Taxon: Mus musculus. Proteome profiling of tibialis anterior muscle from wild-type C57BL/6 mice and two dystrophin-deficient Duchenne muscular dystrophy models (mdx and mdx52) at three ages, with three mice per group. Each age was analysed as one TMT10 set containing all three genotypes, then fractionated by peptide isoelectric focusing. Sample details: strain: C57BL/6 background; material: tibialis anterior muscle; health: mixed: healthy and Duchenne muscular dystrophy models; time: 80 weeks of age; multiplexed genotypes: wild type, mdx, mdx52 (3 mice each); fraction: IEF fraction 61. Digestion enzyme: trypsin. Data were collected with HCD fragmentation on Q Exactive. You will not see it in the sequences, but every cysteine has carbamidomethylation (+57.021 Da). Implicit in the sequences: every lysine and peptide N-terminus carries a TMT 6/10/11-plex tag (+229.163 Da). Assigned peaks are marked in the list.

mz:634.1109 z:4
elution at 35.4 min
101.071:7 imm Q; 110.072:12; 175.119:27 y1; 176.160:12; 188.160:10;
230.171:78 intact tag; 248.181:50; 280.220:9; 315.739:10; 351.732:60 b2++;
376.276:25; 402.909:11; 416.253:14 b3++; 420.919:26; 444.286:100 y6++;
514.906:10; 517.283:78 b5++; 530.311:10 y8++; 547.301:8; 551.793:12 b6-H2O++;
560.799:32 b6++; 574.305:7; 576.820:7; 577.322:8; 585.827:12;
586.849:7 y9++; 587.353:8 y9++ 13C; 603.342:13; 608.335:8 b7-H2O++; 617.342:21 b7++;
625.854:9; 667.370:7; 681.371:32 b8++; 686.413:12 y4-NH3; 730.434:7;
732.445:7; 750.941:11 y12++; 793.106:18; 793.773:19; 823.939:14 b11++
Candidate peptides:
- KDESN(deam)SIQLGDLAGNKR (confidence 98%)
Molecular formula: C99[13C]12H188N27[15N]3O36 | Monoisotopic mass: 2532.4116 Da | Mass error: +1.1 ppm | Matched intensity: 64% | Bond coverage: 9 of 16 | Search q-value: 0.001 | Protein: Microtubule-associated protein (Map4, A0A0G2JFH2) | Organism: Mus musculus | Residues the ladder does not order: K1-D2, S4-N5, G10-D11, L12-K16